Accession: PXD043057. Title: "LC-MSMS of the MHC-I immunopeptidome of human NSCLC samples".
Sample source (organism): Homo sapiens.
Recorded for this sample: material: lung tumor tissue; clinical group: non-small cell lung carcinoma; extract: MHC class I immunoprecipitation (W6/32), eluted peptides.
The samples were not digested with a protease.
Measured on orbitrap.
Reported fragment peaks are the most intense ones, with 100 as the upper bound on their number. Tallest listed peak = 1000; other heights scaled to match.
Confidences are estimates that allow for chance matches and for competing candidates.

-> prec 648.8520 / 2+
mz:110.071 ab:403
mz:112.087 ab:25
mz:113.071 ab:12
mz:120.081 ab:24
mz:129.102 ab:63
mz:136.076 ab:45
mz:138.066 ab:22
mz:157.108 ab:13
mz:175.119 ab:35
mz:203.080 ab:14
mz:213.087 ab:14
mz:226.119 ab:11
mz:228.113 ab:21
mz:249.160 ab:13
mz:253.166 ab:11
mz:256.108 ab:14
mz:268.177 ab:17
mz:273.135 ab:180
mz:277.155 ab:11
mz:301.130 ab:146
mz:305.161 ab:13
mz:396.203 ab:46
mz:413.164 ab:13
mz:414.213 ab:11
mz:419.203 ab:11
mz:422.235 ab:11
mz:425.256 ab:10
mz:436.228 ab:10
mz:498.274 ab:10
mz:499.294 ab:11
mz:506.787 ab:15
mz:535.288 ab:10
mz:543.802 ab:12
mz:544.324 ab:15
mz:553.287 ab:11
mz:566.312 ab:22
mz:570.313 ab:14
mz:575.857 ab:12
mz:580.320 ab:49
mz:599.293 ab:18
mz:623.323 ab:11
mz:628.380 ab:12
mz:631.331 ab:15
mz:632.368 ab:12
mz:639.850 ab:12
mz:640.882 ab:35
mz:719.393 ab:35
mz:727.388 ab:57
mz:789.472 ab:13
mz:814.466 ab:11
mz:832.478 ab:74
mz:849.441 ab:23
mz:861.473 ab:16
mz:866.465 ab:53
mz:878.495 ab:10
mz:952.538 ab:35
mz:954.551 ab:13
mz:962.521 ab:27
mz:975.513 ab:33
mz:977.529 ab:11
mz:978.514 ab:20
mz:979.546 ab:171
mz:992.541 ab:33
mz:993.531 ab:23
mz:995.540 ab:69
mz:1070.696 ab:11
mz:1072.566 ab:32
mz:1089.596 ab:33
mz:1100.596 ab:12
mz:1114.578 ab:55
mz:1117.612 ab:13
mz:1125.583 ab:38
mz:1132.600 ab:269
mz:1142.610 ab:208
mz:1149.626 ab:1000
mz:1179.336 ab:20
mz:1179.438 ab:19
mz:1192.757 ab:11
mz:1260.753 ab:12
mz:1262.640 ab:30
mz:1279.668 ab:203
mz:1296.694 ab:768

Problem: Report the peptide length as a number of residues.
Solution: Length: 9 residues.

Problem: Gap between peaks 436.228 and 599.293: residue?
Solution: The separation is 163.065, consistent with tyrosine (Y) at residue mass 163.063.

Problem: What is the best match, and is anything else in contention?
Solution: HYIRKYNRF
Match probability: 0.99

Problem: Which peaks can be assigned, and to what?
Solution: 110.07 Imm-H, 112.09 Imm-R-NH3, 120.08 Imm-F, 136.08 Imm-Y, 273.14 a2, 301.13 b2, 305.16 y2-NH3, 396.20 b3-H2O, 414.21 b3, 419.20 y3-NH3, 422.24 b6-H2O^2, 436.23 y3, 553.29 b4-NH3, 566.31 b8^2, 570.31 b4, 580.32 y8^2, 599.29 y4, 639.85 prec-H2O^2, 727.39 y5, 861.47 b6, 866.47 y6-NH3, 975.51 b7, 979.55 y7-NH3, 1114.58 b8-NH3, 1142.61 y8-NH3, 1296.69 prec

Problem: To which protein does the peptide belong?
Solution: Small ribosomal subunit protein uS17 (RPS11, P62280), residues 94 to 102.

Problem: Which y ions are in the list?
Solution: y3, y4, y5 and y8.

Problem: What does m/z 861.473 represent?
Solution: m/z 861.473 represents b6, namely the first 6 residues (HYIRKY), charge 1+.